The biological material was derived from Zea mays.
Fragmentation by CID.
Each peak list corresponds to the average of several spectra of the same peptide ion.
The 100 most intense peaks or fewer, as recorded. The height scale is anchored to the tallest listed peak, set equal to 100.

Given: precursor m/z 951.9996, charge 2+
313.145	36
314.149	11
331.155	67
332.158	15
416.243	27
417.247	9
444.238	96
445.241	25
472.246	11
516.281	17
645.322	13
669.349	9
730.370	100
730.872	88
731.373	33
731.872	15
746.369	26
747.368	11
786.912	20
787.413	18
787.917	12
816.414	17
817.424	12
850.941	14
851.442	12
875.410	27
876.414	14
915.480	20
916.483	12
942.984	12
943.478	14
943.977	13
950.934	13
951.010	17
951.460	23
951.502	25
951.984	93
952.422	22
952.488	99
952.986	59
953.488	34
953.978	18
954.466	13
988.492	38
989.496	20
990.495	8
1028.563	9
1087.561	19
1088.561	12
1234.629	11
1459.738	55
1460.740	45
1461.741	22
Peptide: TTQIPQFVLETEGLGNR - 99%
Molecular formula: C83H135N23O28; Theoretical neutral mass: 1901.9847 Da
Fragment ions: 730.370 = y13²⁺ | 952.488 = p²⁺+i | 444.238 = b4 | 951.984 = p²⁺ | 730.872 = y13²⁺+i | 331.155 = b3 | 952.986 = p²⁺+2i | 1459.738 = y13 | 1460.740 = y13+i | 988.492 = y9 | 313.145 = b3-H2O | 953.488 = p²⁺+3i | 731.373 = y13²⁺+2i | 416.243 = a4 | 875.410 = y8 | 746.369 = y7 | 445.241 = b4+i | 1461.741 = y13+2i | 989.496 = y9+i | 786.912 = y14²⁺ | 915.480 = b8 | 1087.561 = y10 | 787.413 = y14²⁺+i | 816.414 = b7 | 516.281 = y5 | 731.872 = y13²⁺+3i | 332.158 = b3+i | 943.478 = p-H2O²⁺+i | 876.414 = y8+i | 850.941 = y15²⁺ | 943.977 = p-H2O²⁺+2i | 645.322 = y6 | 916.483 = b8+i | 851.442 = y15²⁺+i | 817.424 = b7+i | 1088.561 = y10+i | 942.984 = p-H2O²⁺ | 787.917 = y14²⁺+2i | 1234.629 = y11 | 472.246 = int. PQFV | 747.368 = y7+i | 314.149 = b3-H2O+i | 417.247 = a4+i | 1028.563 = b9 | 669.349 = b6 | 990.495 = y9+2i